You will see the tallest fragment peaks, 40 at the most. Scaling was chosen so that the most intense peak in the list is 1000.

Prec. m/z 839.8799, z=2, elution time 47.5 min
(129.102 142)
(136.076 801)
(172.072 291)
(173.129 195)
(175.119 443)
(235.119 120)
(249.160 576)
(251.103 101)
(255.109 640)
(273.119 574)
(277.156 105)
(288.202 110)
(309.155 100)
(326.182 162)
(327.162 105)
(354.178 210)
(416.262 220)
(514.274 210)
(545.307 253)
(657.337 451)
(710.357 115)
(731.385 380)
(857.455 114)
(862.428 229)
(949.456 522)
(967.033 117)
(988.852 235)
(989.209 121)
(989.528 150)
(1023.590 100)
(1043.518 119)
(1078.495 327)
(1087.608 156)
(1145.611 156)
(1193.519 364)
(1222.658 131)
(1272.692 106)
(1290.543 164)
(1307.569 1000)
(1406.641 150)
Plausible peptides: {"GNTVNDESMWEQLR": 0.99}
Modifications: none | Mass error: +2.1 ppm | Taxon: Frankia alni | Measured neutral mass: 1677.745 Da | Residues the ladder does not order: G1-N2
Fragment annotation:
b2: 172.072
y1: 175.119
b3-H2O: 255.109
b3: 273.119
y2: 288.202
b4-H2O: 354.178
y3: 416.262
y4: 545.307
y5: 731.385
y6: 862.428
y7: 949.456
y8: 1078.495
y9: 1193.519
y10-NH3: 1290.543
y10: 1307.569
y11: 1406.641

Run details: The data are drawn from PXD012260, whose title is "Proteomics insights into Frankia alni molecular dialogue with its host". The biological material was derived from Frankia alni ACN14a. The sample: strain: ACN14a. Proteolytic enzyme: trypsin. Run on Q Exactive.